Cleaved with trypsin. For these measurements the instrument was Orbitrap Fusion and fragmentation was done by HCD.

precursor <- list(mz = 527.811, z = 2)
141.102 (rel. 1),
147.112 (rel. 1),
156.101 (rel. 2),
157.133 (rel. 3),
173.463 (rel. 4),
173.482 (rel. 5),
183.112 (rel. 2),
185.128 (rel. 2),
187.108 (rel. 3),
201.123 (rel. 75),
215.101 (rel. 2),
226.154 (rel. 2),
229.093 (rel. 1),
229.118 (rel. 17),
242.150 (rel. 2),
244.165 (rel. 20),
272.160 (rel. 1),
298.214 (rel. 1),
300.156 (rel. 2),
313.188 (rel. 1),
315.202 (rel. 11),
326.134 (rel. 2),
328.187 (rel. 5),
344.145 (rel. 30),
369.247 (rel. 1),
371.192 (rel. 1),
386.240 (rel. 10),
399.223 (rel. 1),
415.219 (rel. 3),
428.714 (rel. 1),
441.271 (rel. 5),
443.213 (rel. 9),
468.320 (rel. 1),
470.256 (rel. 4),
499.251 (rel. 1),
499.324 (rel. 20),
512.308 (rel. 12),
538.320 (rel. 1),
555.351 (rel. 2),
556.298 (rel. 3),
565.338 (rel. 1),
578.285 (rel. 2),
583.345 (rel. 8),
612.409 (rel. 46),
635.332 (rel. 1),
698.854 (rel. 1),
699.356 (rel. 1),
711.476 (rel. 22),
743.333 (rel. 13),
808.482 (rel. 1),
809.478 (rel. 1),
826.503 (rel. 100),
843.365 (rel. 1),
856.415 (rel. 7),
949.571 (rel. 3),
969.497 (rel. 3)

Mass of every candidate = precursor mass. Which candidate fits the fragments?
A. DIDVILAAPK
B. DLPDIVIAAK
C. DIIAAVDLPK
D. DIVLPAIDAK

The peptide is DIDVILAAPK (A).

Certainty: very strong
Fragment ions: {"y8": 826.503, "a2": 201.123, "y6": 612.409, "b3": 344.145, "y7": 711.476, "y5": 499.324, "y2": 244.165, "b2": 229.118, "y3": 315.202, "y4": 386.240, "b4": 443.213, "int IDV": 328.187, "int IDVI": 441.271, "a4": 415.219, "int DV-CO": 187.108, "b5": 556.298, "y2-H2O": 226.154, "int DV": 215.101, "b3-H2O": 326.134, "int ILAA": 369.247, "int ILA": 298.214, "y1": 147.112, "y8-NH3": 809.478}
Likely interfering peptide: LAGAIGEILGSEHGEK/3 at m/z 527.61, with b2 185.128, b3 242.150, b4 313.188, y7 743.333, y8 856.415, y9 969.497